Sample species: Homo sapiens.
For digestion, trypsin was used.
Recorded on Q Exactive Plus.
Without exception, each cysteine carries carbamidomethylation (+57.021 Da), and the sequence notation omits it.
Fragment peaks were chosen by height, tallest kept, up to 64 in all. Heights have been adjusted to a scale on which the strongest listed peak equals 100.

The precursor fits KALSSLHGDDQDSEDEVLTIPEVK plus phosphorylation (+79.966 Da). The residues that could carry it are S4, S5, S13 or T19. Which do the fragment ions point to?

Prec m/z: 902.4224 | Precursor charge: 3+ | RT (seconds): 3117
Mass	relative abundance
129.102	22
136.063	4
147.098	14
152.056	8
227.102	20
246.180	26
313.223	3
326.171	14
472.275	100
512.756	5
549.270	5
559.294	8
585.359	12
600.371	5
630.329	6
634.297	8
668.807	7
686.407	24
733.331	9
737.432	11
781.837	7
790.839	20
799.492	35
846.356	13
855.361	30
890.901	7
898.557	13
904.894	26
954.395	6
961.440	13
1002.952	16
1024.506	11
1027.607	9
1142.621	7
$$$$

Ion evidence (y6 at 686.407, y7 at 799.492 and y8 at 898.557) fits S13, not T19. There is a fit between b12++ at 634.297, b7 at 737.432 and b10 at 1024.506 and S13, and none between b12++ at 634.297, b7 at 737.432 and b10 at 1024.506 and S5. Fits S13, not S4: b12++ at 634.297, b7 at 737.432 and b10 at 1024.506. Assigned site S13: KALSSLHGDDQDS[+79.9663]EDEVLTIPEVK.

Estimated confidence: almost certain, 99%
Interpreted peaks: 129.102 y1-H2O; 227.102 PE internal; 246.180 y2; 313.223 b3; 326.171 PEV internal; 472.275 y4; 512.756 b10++; 585.359 y5; 600.371 b6; 634.297 b12++; 668.807 b13-H3PO4++; 686.407 y6; 733.331 b14-H3PO4++; 737.432 b7; 790.839 b15-H3PO4++; 799.492 y7; 855.361 b16-H3PO4++; 898.557 y8; 904.894 b17-H3PO4++; 961.440 b18-H3PO4++; 1024.506 b10; 1027.607 y9; 1142.621 y10